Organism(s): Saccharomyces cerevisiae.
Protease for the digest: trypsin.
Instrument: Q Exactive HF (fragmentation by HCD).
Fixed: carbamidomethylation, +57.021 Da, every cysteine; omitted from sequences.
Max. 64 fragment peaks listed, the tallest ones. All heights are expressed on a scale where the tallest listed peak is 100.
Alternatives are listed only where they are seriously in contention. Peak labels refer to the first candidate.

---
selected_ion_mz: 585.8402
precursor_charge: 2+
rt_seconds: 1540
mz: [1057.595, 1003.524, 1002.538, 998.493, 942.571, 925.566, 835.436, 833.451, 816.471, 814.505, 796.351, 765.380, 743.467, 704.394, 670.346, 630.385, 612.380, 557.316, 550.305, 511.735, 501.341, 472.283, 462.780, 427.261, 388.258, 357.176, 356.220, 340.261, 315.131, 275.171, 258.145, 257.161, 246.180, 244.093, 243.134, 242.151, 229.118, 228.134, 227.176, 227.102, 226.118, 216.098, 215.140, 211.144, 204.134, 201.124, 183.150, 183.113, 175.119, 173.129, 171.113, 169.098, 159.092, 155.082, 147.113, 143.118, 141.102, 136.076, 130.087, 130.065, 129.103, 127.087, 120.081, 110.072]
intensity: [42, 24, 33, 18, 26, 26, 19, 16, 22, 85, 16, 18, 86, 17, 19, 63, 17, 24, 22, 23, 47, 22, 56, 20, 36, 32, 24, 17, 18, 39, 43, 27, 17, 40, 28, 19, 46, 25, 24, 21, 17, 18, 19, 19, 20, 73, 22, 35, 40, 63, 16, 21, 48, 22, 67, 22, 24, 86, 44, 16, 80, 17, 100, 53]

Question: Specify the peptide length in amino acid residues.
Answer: A total of 10 residues.

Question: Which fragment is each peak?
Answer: 147.113 (y1 +K); 275.171 (y2 +Q); 388.258 (y3 +I); 501.341 (y4 +L); 630.385 (y5 +E); 743.467 (y6 +L); 814.505 (y7 +A); 942.571 (y8 +Q); 1057.595 (y9 +D); 229.118 (b2 +LD); 357.176 (b3 +Q); 670.346 (b6 +ALE); 129.103 (y1-H2O); 130.087 (y1-NH3); 257.161 (y2-H2O); 258.145 (y2-NH3); 612.380 (y5-H2O); 462.780 (y8-H2O++); 201.124 (a2); 315.131 (int(DQA)); 356.220 (int(LEL))

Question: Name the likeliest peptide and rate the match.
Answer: LDQALELIQK (secure)

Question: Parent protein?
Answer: T-complex protein 1 subunit epsilon (CCT5, P40413), residues 130 to 139.

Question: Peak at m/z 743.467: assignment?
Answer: That's y6 at m/z 743.467, in other words the last 6 residues (LELIQK), charge 1+.

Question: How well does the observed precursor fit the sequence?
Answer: m/z calculated: 585.8401. Resulting error: +0.2 ppm.